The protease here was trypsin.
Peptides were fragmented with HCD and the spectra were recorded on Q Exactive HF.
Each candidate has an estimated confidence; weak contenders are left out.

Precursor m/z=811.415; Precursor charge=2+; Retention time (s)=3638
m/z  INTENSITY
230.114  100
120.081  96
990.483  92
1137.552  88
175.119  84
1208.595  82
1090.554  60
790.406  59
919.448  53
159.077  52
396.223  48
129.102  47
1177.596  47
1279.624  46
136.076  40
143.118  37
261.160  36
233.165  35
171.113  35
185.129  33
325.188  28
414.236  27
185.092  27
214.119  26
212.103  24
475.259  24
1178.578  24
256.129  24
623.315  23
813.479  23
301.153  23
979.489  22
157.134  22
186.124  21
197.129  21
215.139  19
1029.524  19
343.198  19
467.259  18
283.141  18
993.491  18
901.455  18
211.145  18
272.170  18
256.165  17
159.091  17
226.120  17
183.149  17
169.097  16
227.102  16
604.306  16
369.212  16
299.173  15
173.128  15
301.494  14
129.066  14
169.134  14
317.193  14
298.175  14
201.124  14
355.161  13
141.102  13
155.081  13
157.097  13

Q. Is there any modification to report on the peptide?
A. No modification to report.

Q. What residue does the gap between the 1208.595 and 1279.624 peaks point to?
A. With a residue mass of 71.037, alanine (A) matches the gap of 71.029.

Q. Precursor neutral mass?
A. 1620.815 Da, calculated as (m/z − 1.00728) × 2.

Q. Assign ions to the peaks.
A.
m/z 175.119: y1 +R
m/z 317.193: y3 +AA
m/z 475.259: y5 +SA
m/z 604.306: y6 +E
m/z 790.406: y8 +SV
m/z 990.483: y10 +AE
m/z 1137.552: y11 +F
m/z 1208.595: y12 +A
m/z 1279.624: y13 +A
m/z 159.077: b2 +SA
m/z 230.114: b3 +A
m/z 343.198: b4 +L
m/z 414.236: b5 +A
m/z 919.448: b10
m/z 212.103: b3-H2O
m/z 325.188: b4-H2O
m/z 396.223: b5-H2O
m/z 467.259: b6-H2O
m/z 157.134: int. AL-CO
m/z 185.129: int. AL
m/z 214.119: int. AAA
m/z 256.165: int. AAL
m/z 301.153: int. SAAA
m/z 120.081: imm(F)

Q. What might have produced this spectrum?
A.
  SAALAAFAESVESAAAR - 99%

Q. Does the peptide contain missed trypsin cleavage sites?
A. Missed cleavages: none.

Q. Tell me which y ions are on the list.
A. y1, y3, y5, y6, y8, y10, y11, y12 and y13.